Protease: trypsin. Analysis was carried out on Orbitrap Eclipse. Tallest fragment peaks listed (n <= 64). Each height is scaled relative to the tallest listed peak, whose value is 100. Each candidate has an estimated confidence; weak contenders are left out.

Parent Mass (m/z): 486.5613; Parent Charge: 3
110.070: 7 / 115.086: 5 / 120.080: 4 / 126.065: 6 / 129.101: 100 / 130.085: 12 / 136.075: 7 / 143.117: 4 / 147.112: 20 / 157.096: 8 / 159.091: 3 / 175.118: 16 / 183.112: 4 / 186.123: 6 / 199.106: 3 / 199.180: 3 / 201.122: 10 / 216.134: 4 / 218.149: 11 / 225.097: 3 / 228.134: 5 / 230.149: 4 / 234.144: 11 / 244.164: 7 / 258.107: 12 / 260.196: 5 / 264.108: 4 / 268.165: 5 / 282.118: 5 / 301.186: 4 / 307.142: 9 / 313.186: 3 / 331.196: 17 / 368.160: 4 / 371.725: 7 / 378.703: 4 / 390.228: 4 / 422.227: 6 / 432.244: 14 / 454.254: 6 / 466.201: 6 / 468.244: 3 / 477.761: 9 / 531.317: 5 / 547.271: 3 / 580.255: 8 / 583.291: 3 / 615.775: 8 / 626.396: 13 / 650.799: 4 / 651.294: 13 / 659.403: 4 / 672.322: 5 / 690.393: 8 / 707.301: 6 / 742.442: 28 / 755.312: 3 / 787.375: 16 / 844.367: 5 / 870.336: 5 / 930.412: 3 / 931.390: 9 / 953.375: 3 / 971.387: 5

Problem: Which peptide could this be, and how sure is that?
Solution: GVAADISHC(cam)N(deam)TPSK
Posterior probability: 0.99

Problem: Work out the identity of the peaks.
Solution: 110.07: immonium H, 129.10: a2, 130.09: y1-NH3, 147.11: y1, 157.10: b2, 183.11: IS-H2O internal, 199.11: TP internal, 201.12: IS internal, 216.13: y2-H2O, 225.10: SH internal, 228.13: b3, 234.14: y2, 258.11: AAD internal, 313.19: y3-H2O, 331.20: y3, 432.24: y4, 466.20: y8++, 547.27: y5, 580.26: y10++, 615.78: y11++, 651.29: y12++, 707.30: y6, 844.37: y7, 931.39: y8

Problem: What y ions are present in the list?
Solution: y1, y2, y3, y4, y5, y6, y7, y8, y10, y11 and y12.